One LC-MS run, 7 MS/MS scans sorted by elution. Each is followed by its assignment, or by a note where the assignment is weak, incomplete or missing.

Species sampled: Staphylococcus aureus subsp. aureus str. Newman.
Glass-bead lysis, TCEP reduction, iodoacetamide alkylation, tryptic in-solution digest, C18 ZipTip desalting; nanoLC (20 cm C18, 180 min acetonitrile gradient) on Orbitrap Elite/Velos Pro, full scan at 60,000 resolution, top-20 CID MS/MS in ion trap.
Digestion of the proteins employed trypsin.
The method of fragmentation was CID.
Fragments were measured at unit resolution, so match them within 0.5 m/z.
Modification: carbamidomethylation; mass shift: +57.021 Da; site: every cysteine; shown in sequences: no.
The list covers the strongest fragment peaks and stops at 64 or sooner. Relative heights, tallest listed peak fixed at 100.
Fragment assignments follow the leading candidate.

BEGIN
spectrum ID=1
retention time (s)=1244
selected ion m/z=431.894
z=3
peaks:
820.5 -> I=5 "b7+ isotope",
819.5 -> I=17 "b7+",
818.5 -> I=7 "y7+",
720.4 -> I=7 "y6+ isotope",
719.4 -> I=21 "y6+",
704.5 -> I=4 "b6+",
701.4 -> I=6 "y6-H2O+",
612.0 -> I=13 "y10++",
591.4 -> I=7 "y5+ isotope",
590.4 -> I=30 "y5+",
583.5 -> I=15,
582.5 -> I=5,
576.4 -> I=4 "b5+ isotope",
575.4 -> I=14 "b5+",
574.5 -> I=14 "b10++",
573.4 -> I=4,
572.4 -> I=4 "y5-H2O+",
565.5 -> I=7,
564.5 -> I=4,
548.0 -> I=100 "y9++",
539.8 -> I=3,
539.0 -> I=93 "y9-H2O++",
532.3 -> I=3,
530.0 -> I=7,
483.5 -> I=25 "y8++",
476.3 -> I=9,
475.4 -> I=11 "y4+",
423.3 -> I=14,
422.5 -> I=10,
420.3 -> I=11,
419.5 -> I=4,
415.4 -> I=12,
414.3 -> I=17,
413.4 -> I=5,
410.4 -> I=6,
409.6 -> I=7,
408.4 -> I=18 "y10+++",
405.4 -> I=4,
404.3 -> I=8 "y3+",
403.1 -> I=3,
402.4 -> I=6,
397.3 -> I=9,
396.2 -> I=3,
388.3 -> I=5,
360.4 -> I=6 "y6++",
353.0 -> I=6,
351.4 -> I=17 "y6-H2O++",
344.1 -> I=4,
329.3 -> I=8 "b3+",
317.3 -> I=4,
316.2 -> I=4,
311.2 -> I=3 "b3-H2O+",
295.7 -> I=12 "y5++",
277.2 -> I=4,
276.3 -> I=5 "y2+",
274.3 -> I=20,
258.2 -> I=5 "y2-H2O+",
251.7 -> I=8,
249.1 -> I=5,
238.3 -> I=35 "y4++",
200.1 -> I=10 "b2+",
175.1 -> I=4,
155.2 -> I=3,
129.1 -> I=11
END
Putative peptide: AKEFVEN(+0.98)AKEK
Confidence: firm
Competing matches: -
Modified residues: deamidation on N7
Molecular formula: C57H92N14O20
Neutral mass: 1292.660 Da
Order taken from the database: none

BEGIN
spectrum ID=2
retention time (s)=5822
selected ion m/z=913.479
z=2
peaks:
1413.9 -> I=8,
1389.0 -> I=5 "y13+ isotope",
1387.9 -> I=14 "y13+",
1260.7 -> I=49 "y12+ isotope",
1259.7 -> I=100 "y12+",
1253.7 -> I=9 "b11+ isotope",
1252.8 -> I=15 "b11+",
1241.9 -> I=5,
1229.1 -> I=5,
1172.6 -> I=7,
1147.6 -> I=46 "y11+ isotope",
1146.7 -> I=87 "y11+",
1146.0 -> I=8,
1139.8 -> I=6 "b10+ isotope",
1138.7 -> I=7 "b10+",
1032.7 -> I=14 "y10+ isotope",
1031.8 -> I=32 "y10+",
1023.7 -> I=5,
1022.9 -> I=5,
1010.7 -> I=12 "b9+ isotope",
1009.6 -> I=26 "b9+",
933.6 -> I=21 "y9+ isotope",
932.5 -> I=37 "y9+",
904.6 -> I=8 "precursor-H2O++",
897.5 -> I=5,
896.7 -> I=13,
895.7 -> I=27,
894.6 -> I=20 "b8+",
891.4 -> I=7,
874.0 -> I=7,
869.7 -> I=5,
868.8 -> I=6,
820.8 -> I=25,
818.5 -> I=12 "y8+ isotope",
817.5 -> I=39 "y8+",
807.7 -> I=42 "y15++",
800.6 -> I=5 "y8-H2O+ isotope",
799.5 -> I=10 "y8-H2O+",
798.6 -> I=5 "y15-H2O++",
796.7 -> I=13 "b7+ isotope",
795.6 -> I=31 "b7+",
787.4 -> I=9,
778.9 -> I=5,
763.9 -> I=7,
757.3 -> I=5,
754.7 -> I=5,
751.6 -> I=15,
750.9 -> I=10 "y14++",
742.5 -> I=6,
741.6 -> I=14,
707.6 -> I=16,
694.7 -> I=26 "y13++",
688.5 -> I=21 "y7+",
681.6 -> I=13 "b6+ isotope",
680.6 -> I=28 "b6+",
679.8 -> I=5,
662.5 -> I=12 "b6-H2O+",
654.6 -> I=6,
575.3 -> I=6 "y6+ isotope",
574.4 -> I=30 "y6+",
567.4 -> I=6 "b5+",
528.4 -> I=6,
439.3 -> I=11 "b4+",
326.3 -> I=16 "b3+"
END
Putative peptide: (+26.02)-ADILKLDVDENPSTAAK
Confidence: fair
Competing matches: -
Neutral mass: 1824.943 Da

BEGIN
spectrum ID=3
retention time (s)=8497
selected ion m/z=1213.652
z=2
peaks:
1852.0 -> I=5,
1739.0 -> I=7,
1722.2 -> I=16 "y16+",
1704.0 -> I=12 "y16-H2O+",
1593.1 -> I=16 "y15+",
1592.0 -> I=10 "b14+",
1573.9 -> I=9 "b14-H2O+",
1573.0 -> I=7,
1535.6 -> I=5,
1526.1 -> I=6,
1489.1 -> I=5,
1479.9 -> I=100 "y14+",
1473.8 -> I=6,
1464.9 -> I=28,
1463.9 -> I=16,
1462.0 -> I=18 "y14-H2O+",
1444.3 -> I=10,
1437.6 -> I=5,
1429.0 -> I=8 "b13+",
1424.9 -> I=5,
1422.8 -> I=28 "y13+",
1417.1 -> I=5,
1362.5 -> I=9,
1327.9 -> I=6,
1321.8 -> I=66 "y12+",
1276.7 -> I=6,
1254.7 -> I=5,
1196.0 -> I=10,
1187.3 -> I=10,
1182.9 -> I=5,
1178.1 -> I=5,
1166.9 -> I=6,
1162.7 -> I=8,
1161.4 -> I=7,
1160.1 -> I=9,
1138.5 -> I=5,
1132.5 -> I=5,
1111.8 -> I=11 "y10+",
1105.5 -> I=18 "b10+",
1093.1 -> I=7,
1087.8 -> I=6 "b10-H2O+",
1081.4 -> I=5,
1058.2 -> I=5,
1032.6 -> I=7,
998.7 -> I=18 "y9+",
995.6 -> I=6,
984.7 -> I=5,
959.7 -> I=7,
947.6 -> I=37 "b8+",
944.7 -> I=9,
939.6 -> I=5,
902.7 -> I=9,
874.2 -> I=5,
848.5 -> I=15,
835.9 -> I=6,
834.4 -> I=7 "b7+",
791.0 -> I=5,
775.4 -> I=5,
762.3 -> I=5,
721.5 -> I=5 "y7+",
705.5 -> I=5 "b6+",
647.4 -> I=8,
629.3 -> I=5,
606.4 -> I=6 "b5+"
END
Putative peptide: DYVDIVEIGTPIIYNEGLPAVK(+8.01)
Confidence: good
Competing matches: -
Modified residues: a heavy SILAC label on K22
Molecular formula: C106[13C]6H176N22[15N]2O35
Neutral mass: 2425.289 Da
Order taken from the database: D1-I5, P11-I12, E16-K22

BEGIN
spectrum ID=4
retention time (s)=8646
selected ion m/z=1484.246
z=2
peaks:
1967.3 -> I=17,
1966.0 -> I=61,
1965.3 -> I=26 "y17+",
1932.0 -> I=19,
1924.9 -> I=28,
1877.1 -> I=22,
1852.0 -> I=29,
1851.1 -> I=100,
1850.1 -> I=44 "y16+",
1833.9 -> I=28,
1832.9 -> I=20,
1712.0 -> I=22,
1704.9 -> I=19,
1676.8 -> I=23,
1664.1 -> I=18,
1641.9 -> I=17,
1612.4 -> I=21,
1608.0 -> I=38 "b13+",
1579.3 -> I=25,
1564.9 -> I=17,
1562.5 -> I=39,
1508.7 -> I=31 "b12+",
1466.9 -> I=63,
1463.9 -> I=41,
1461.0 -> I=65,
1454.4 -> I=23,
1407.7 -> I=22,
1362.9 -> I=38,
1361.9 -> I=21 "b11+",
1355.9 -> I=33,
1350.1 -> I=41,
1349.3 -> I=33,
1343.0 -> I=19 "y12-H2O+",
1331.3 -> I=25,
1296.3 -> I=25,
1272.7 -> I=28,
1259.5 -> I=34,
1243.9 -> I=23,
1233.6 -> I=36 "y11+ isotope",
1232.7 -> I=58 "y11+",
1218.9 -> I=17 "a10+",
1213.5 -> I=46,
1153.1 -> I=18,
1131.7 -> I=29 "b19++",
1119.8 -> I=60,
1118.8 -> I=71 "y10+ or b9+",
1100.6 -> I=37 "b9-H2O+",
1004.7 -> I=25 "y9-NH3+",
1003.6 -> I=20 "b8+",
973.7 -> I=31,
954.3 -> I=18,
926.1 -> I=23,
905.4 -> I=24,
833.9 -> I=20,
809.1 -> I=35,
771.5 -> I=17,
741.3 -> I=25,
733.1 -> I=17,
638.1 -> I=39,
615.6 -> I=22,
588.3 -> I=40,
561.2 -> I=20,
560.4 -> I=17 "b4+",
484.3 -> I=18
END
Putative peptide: (+26.02)-YLQEICAVDQDFVKNPDVTVEAFLK
Confidence: tentative
Competing matches: -
Neutral mass: 2966.477 Da

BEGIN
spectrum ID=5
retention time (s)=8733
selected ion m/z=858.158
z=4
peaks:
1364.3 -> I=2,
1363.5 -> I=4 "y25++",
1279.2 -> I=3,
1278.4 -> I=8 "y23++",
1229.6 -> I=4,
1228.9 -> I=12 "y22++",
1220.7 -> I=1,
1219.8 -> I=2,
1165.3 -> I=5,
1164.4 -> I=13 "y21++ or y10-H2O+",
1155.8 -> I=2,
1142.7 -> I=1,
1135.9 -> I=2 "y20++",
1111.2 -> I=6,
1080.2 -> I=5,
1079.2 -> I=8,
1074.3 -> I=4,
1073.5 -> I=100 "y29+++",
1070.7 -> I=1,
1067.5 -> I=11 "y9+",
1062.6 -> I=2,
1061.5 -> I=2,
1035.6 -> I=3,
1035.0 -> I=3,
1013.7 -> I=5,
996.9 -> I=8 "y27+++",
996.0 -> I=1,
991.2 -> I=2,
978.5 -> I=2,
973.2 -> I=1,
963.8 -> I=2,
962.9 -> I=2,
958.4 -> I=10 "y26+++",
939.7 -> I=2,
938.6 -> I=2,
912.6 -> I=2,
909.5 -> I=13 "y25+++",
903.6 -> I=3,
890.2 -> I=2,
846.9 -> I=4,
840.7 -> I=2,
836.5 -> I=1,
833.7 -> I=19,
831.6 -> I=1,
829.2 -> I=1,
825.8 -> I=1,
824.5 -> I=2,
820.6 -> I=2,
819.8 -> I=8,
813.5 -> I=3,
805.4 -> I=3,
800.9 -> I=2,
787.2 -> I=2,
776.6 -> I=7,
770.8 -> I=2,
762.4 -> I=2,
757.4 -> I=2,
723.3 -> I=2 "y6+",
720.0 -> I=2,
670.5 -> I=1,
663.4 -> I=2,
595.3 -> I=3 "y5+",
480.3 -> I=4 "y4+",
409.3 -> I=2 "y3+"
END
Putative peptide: VLNDDFGLVEGLMTTIHAYTGDQN(+0.98)TQDAPHR
Confidence: speculative
Competing matches: VLN(+0.98)DDFGLVEGLMTTIHAYTGDQNTQDAPHR, speculative; VLNDDFGLVEGLMTTIHAYTGDQ(+0.98)NTQDAPHR, speculative; VLNDDFGLVEGLMTTIHAYTGDQNTQDAPHR as its M+1 isotope, speculative
Neutral mass: 3428.603 Da

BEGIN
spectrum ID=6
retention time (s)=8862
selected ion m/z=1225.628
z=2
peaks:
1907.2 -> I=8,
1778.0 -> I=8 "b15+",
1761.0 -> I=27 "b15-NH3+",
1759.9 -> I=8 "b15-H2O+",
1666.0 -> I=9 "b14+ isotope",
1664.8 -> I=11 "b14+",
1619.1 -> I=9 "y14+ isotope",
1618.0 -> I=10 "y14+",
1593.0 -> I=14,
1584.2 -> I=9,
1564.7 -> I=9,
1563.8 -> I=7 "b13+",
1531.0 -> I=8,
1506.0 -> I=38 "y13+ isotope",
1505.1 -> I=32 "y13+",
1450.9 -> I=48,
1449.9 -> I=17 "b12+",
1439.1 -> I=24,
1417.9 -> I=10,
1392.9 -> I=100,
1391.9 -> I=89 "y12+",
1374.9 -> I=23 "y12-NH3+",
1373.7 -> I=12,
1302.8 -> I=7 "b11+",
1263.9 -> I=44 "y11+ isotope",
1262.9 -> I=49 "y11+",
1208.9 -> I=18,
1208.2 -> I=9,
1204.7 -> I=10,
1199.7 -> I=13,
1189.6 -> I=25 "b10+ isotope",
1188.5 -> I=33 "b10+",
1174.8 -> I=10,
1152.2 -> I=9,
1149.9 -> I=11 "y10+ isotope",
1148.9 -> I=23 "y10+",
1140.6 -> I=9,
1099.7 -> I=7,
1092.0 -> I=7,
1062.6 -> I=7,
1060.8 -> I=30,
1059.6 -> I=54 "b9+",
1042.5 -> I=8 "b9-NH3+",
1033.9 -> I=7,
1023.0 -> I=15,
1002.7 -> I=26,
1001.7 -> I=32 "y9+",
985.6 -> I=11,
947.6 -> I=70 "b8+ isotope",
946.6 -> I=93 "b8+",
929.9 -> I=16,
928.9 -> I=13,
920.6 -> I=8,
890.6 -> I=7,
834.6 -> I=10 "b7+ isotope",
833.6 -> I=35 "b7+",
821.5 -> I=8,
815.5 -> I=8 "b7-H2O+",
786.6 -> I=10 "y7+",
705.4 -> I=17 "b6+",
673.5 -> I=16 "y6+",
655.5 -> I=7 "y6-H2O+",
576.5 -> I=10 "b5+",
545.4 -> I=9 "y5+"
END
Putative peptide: (+26.02)-VSFTDEQLIENFNTLQDVLAK
Confidence: fair
Competing matches: -
Neutral mass: 2449.241 Da

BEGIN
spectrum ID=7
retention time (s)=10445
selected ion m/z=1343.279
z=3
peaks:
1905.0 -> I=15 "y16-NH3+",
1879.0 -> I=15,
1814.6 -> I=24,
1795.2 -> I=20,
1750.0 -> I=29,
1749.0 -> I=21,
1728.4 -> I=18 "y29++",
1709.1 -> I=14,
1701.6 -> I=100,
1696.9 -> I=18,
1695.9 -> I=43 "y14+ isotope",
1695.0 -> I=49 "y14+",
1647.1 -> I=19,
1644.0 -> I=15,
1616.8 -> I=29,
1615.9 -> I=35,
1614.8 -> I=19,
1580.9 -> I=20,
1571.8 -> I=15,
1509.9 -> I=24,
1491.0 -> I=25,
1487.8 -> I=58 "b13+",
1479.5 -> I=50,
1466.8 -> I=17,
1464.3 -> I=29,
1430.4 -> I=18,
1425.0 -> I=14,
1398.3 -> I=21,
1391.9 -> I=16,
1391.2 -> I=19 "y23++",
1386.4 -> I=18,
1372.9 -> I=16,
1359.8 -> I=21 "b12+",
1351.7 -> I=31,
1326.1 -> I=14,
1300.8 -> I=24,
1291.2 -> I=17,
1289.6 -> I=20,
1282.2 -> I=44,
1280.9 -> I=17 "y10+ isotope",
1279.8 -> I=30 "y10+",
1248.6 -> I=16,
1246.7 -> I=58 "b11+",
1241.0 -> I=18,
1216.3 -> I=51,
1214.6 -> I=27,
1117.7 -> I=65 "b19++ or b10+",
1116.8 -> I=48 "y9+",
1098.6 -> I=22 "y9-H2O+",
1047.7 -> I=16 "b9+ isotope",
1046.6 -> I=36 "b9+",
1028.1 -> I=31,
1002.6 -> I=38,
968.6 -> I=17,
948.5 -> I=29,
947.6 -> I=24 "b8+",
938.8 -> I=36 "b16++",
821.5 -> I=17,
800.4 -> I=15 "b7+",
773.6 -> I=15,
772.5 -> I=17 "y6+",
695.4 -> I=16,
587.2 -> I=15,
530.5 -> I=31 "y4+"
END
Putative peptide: DRGDQEVFVAELQEMQETQVDNDAYDDNEIEIIR as its M+1 isotope
Confidence: fair
Competing matches: DRGDQEVFVAELQEMQETQVDNDAYDDN(+0.98)EIEIIR, speculative
Neutral mass: 4026.815 Da (M+1 peak)